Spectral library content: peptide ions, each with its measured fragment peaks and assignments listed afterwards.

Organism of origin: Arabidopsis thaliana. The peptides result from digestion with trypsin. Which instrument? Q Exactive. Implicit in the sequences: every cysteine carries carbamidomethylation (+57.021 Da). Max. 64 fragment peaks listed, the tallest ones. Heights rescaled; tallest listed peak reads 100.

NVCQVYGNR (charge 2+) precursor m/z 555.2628
84.081 = 13
86.097 = 19
87.056 = 7 a1
88.040 = 20
104.053 = 16
110.071 = 3
129.102 = 20
133.043 = 14 imm. C(cam)
136.076 = 4 imm. Y
141.102 = 12
169.097 = 13
175.119 = 16 y1
178.053 = 18
186.124 = 100 a2
187.090 = 16
187.144 = 6
200.139 = 29 int. QV-28
210.025 = 34
214.118 = 23 b2
228.135 = 7 int. QV
235.093 = 18
241.997 = 4
263.089 = 4
289.096 = 14 int. CQ
316.722 = 4
346.183 = 25 y3
374.148 = 5 b3
388.166 = 6 int. VCQ
391.199 = 4 int. QVY
448.736 = 13
492.213 = 4
509.245 = 41 y4
604.377 = 6
608.314 = 33 y5
634.778 = 4
673.348 = 6
719.354 = 4
736.368 = 28 y6
847.409 = 26
881.480 = 12
882.495 = 4
896.403 = 62 y7
1005.445 = 16
ID confidence: 0.99

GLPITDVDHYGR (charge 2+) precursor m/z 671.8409
143.118 = 26 a2
171.113 = 5 b2
175.119 = 3 y1
183.149 = 72 int. LP-28
211.144 = 28 int. LP
215.139 = 2 int. IT
217.082 = 2 int. TD
232.140 = 6 y2
268.165 = 16 b3
294.180 = 3 int. PIT-18
312.191 = 10 int. PIT
353.254 = 2 a4
369.215 = 1
373.683 = 1 y6^2
381.249 = 1 b4
395.204 = 8 y3
409.208 = 2
427.218 = 12 int. PITD
431.183 = 2
472.714 = 2 y8-18^2
481.719 = 21 y8^2
498.294 = 2
526.285 = 2 int. PITDV
532.262 = 30 y4
538.261 = 9 y9^2
543.252 = 1
568.776 = 1
577.782 = 13 y10-18^2
586.788 = 96 y10^2
641.318 = 4 int. PITDVD
647.289 = 19 y5
746.358 = 21 y6
778.368 = 2
861.384 = 27 y7
918.408 = 2
941.437 = 2
944.423 = 4 y8-18
962.432 = 100 y8
1057.499 = 2 y9-18
1075.515 = 21 y9
1155.546 = 1 y10-17
1172.568 = 21 y10
ID confidence: 0.99

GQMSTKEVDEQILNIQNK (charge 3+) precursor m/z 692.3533
147.112 = 12 y1
152.034 = 9
169.060 = 30 b2-17
178.053 = 25
179.037 = 5
186.087 = 72 b2
207.112 = 16
210.025 = 97
211.009 = 10
212.021 = 12
212.040 = 4
226.119 = 4
228.134 = 14 int. LN
235.108 = 16
240.097 = 4
245.076 = 4 int. DE
256.165 = 17
260.195 = 5
261.155 = 24 y2
274.118 = 17
292.129 = 12
317.127 = 4 b3
341.218 = 8 int. ILN
356.193 = 5 int. NIQ
363.202 = 21
371.204 = 14 y3-18
372.186 = 18 y3-17
373.136 = 5 int. DEQ
389.215 = 22 y3
445.965 = 5
502.299 = 22 y4
599.310 = 12 y5-17
616.341 = 57 y5
654.981 = 9
660.319 = 11
665.298 = 4 b12-17^2
712.397 = 10 y6-17
729.425 = 100 y6
762.354 = 14 b7
789.357 = 4
791.359 = 11
834.393 = 14
836.921 = 4
842.511 = 37 y7
843.377 = 4
844.396 = 59 b8-17
861.412 = 12 b8
912.436 = 8
917.425 = 13
921.426 = 4
922.440 = 22
937.436 = 5
941.441 = 4
945.486 = 12 y16^2
953.548 = 5 y8-17
965.962 = 15
970.575 = 5 y8
976.442 = 14 b9
1048.463 = 13
1105.468 = 16
1106.489 = 5
1164.486 = 8
1214.638 = 5 y10
1233.538 = 27 b11
ID confidence: 0.99